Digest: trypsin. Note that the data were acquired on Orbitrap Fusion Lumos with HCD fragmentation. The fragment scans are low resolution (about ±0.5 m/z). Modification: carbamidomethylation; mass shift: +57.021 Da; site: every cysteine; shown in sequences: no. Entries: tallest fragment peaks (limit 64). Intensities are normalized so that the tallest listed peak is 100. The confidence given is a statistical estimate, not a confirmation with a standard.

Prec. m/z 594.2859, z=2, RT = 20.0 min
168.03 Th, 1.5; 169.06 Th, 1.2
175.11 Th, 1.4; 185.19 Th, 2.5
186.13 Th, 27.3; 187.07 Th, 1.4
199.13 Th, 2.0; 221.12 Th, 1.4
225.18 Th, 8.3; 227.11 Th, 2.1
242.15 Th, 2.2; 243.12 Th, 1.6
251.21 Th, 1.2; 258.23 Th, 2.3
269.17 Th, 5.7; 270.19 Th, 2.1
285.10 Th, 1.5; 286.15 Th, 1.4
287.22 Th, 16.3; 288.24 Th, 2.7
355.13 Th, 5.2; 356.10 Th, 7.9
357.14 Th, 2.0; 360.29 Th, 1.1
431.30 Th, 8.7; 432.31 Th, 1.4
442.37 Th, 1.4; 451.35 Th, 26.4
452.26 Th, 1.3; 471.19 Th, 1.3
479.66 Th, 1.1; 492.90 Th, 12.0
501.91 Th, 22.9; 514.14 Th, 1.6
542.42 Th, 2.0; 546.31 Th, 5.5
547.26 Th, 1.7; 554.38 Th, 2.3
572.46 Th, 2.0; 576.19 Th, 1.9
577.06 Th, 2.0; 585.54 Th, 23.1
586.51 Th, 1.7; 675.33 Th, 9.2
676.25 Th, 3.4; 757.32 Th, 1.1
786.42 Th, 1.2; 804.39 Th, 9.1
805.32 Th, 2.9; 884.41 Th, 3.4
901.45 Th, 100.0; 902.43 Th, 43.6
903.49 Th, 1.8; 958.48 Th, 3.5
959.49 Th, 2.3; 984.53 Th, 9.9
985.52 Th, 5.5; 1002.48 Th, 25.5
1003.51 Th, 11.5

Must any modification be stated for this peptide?
No, there is none to report.

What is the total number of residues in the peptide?
Residue count: 11.

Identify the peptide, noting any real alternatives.
GKTPEEDAANR
Estimated probability: 0.99

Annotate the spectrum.
175.11 (y1), 431.30 (y4), 546.31 (y5), 675.33 (y6), 804.39 (y7), 901.45 (y8), 451.35 (y8++), 1002.48 (y9), 501.91 (y9++), 186.13 (b2), 287.22 (b3), 884.41 (y8-NH3), 984.53 (y9-H2O), 492.90 (y9-H2O++), 269.17 (b3-H2O), 585.54 (p-H2O++), 432.31 (y4 isotope), 547.26 (y5 isotope), 676.25 (y6 isotope), 805.32 (y7 isotope), 902.43 (y8 isotope), 1003.51 (y9 isotope)

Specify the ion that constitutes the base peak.
m/z 901.45 is due to y8, that is, the last 8 residues (PEEDAANR), charge 1+.

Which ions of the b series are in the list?
b2 and b3.

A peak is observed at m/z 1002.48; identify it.
m/z 1002.48: y9, the last 9 residues (TPEEDAANR), charge 1+.

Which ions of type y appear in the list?
y1, y4, y5, y6, y7, y8 and y9.